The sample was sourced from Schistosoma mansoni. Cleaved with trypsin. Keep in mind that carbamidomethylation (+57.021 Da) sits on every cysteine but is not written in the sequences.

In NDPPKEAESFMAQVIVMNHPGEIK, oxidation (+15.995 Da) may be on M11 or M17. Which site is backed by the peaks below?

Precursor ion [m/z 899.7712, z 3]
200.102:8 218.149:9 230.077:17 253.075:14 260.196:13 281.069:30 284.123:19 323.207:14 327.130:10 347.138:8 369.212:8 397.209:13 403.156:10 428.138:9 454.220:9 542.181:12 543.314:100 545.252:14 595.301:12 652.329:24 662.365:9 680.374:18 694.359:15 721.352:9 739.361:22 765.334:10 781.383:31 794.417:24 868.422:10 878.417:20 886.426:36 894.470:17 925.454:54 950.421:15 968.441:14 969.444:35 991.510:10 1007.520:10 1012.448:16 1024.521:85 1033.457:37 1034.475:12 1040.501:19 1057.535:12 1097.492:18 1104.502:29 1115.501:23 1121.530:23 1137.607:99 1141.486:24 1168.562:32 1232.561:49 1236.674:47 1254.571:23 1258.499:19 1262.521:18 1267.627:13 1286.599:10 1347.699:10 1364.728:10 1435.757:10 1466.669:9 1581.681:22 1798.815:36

Site: M11. Peptide: NDPPKEAESFM(+15.99)AQVIVMNHPGEIK. M11 fits y8 at 925.454, y9 at 1024.521 and y10 at 1137.607; the alternative, M17, fails to.

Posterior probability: 0.99
Explained peaks:
- int(AQ), 200.10
- b2, 230.08
- y2, 260.20
- int(PGE), 284.12
- int(PPK), 323.21
- b3, 327.13
- int(M(+15.99)AQ), 347.14
- int(PGEI), 397.21
- y8-H2O++, 454.22
- y5, 543.31
- int(PPKEAE), 652.33
- y6-H2O, 662.37
- y6, 680.37
- y7, 794.42
- b16-NH3++, 878.42
- y8, 925.45
- b9-H2O, 950.42
- b9, 968.44
- y9, 1024.52
- b10-H2O, 1097.49
- b10, 1115.50
- y10, 1137.61
- y11, 1236.67
- b11, 1262.52
- y12-NH3, 1347.70
- y12, 1364.73
- y13, 1435.76